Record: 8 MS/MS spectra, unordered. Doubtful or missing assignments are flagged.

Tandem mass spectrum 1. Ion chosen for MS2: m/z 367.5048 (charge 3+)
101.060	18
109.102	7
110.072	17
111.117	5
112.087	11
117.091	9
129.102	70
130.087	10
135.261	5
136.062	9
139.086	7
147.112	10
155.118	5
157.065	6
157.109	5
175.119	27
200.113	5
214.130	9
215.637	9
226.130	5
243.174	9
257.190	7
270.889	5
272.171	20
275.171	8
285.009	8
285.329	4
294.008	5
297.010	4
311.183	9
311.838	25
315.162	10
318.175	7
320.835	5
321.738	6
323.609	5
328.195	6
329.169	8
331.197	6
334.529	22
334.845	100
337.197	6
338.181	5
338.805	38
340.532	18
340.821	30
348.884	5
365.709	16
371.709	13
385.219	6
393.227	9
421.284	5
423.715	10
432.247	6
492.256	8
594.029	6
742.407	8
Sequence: no reliable match

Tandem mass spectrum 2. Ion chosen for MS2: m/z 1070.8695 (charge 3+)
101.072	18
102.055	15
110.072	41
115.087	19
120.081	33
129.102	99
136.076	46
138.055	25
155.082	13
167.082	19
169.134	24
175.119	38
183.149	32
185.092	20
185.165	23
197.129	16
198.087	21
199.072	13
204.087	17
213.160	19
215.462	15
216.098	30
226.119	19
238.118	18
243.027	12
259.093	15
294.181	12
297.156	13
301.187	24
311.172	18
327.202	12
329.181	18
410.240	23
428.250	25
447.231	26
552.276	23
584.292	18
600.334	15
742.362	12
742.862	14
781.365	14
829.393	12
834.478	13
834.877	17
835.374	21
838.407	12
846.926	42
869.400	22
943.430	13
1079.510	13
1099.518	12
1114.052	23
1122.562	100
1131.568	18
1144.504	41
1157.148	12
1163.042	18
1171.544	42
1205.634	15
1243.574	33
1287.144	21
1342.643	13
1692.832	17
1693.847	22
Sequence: LVNTLNTIPSLGQS(+79.97)PGPVVVSNNSSAHGSQR - fairly high, 90%; else LVNTLNTIPS(+79.97)LGQSPGPVVVSNNSSAHGSQR - very low, 10%
The fragments leave the site open.
Formula: C132H221N42O49P
Theoretical neutral mass: 3209.5830 Da
Matched intensity: 55%
Annotation for the leading candidate:
- 101.072: imm. Q
- 110.072: imm. H
- 155.082: int PG
- 167.082: int PS-H2O
- 169.134: int PV-CO
- 175.119: y1
- 185.092: int PS
- 185.165: a2
- 197.129: int PV
- 198.087: int NT-H2O
- 213.160: b2
- 216.098: int NT
- 311.172: int NTL-H2O
- 327.202: b3
- 329.181: int NTL
- 410.240: b4-H2O
- 428.250: b4
- 447.231: y4
- 584.292: y5
- 742.362: y7
- 829.393: y8
- 838.407: y17-NH3 2+
- 846.926: y17 2+
- 943.430: y9
- 1079.510: y21 2+
- 1122.562: y23-H3PO4 2+
- 1144.504: y11
- 1163.042: y23-NH3 2+
- 1171.544: y23 2+
- 1243.574: y12
- 1342.643: y13
- 1692.832: y17
- 1693.847: y17 iso1

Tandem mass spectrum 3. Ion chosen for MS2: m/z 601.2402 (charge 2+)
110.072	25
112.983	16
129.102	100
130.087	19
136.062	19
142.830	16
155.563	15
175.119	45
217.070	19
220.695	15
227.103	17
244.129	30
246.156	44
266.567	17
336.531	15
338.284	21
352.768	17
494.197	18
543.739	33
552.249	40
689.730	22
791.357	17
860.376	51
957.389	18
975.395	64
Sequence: none found

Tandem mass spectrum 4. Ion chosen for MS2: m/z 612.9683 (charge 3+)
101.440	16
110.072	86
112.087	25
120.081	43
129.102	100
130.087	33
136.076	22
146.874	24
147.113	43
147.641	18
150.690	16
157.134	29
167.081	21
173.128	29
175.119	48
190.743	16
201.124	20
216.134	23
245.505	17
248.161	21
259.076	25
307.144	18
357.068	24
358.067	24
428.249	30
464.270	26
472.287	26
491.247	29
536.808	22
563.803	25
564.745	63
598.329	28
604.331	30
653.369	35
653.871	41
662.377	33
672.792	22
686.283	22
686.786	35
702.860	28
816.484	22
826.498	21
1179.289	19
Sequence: unknown

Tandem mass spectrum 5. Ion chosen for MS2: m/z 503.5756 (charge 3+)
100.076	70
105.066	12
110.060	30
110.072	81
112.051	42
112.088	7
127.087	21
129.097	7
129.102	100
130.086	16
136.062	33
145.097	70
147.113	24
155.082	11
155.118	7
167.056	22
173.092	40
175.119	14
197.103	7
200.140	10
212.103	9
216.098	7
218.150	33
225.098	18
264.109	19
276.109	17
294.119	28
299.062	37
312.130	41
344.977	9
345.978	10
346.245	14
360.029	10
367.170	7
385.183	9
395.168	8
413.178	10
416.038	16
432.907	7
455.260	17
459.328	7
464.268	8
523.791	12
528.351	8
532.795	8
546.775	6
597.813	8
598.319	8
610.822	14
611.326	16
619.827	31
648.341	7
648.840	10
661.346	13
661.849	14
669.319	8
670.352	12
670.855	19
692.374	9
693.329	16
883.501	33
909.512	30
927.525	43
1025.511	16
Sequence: ATSSHPNSTS(+79.97)LKAK - low, 60%; else ATSSHPNS(+79.97)TSLKAK - very low, 25%; else ATSSHPNST(+79.97)SLKAK - very low, 15%
The fragments leave the site open.
Annotation for the leading candidate:
- 110.072: imm. H
- 129.102: y1-H2O
- 130.086: y1-NH3
- 145.097: a2
- 147.113: y1
- 155.082: b2-H2O
- 173.092: b2
- 200.140: y2-H2O
- 218.150: y2
- 294.119: int SSH-H2O
- 312.130: int SSH
- 346.245: y3
- 413.178: int TSSH
- 459.328: y4
- 464.268: y9-H3PO4 2+
- 528.351: y5-H3PO4
- 532.795: y10-H3PO4 2+
- 619.827: y12-H3PO4 2+
- 670.352: y13-H3PO4 2+
- 670.855: y13-H3PO4 2+ iso1
- 927.525: y9-H3PO4
- 1025.511: y9

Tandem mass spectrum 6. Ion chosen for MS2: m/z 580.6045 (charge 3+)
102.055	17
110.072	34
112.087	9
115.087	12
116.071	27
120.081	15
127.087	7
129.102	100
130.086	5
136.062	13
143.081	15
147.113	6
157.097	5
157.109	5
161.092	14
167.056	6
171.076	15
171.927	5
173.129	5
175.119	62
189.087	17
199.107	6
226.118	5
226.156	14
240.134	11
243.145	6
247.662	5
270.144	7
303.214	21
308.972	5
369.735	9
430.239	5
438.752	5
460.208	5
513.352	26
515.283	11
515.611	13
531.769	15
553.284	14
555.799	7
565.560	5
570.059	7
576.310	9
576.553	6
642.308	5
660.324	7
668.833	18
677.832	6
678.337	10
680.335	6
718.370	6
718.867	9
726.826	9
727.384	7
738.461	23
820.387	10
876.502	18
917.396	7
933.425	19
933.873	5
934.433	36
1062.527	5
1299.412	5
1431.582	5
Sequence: not identified

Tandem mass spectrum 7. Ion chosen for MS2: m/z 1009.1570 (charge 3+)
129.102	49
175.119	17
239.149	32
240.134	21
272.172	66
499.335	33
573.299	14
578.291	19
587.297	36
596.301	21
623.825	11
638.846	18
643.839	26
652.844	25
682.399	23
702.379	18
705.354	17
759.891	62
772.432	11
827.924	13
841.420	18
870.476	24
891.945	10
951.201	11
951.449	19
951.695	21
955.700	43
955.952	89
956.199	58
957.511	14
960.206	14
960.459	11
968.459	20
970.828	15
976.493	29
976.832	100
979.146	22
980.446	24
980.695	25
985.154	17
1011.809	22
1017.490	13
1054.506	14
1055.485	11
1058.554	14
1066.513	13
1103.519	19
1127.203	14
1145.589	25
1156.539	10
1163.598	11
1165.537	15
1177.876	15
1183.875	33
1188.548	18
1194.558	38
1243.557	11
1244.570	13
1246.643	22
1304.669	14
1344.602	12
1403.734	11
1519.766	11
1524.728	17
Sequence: no peptide assigned

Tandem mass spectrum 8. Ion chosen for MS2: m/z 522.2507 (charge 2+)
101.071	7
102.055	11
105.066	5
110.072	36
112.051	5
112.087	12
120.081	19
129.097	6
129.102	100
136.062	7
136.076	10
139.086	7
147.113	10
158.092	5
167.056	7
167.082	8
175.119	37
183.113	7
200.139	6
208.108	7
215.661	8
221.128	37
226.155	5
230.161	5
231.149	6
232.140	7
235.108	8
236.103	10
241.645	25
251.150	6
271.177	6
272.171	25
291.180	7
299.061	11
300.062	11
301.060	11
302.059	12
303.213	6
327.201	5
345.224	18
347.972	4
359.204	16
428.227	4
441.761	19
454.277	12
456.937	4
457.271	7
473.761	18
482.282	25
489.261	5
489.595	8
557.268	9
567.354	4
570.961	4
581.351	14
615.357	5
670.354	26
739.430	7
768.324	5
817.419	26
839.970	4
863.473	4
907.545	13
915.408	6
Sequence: KFLES(+79.97)PSR - fairly high, 95%
Formula: C43H71N12O16P
Theoretical neutral mass: 1042.4849 Da
Matched intensity: 22%
Annotation:
- 102.055: imm. E
- 112.087: imm. R-NH3
- 120.081: imm. F
- 158.092: y1-NH3
- 175.119: y1
- 359.204: y3
- 428.227: y4-H3PO4
- 557.268: y5-H3PO4
- 670.354: y6-H3PO4
- 768.324: y6
- 817.419: y7-H3PO4
- 915.408: y7

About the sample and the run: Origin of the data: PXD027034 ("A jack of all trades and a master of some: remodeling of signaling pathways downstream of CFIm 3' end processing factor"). Species sampled: Homo sapiens. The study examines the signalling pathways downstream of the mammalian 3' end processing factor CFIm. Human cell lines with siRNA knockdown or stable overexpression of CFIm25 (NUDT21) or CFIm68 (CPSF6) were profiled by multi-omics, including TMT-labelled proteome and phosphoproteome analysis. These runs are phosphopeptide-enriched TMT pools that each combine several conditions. Recorded on Q Exactive HF.